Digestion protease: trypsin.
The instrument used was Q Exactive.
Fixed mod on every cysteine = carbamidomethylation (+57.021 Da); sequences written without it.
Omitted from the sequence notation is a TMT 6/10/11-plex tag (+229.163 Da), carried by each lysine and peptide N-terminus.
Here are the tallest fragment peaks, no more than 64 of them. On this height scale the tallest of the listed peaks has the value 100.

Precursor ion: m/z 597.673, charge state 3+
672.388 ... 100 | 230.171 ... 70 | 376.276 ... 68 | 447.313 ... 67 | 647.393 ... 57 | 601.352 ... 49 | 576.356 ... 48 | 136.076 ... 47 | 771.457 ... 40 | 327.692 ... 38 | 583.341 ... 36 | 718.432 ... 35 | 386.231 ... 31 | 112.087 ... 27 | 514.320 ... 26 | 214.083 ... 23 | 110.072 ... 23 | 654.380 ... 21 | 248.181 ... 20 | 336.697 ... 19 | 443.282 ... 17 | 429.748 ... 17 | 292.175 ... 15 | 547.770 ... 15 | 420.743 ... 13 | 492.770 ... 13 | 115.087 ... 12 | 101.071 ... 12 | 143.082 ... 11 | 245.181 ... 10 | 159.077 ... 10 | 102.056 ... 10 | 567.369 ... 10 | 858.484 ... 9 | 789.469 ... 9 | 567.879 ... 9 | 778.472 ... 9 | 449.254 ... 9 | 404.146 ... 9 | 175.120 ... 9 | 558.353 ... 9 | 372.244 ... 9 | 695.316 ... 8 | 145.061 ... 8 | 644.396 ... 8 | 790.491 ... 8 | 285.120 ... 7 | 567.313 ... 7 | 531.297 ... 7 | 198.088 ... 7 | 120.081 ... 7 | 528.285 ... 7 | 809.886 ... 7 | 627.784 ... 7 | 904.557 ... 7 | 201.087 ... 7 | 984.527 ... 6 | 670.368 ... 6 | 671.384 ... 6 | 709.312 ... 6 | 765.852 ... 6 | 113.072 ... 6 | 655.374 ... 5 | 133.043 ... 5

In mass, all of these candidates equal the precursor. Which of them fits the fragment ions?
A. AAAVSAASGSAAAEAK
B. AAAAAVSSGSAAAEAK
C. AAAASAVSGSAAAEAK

C
Matched b and y fragment ions: 10 for A, 11 for B and 13 for C.

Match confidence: 0.99
Annotation: 376.28 [y1]; 447.31 [y2]; 576.36 [y3]; 647.39 [y4]; 718.43 [y5]; 789.47 [y6]; 372.24 [b2]; 443.28 [b3]; 514.32 [b4]; 601.35 [b5]; 672.39 [b6]; 771.46 [b7]; 858.48 [b8]; 386.23 [y6-H2O++]; 429.75 [y7-H2O++]; 583.34 [b5-H2O]; 654.38 [b6-H2O]; 984.53 [b10-H2O]; 644.40 [a6]; 115.09 [int. AA-CO]; 143.08 [int. AA]; 145.06 [int. SG]; 159.08 [int. AS]; 201.09 [int. AE]; 102.06 [Imm-E]; 230.17 [cleaved tag]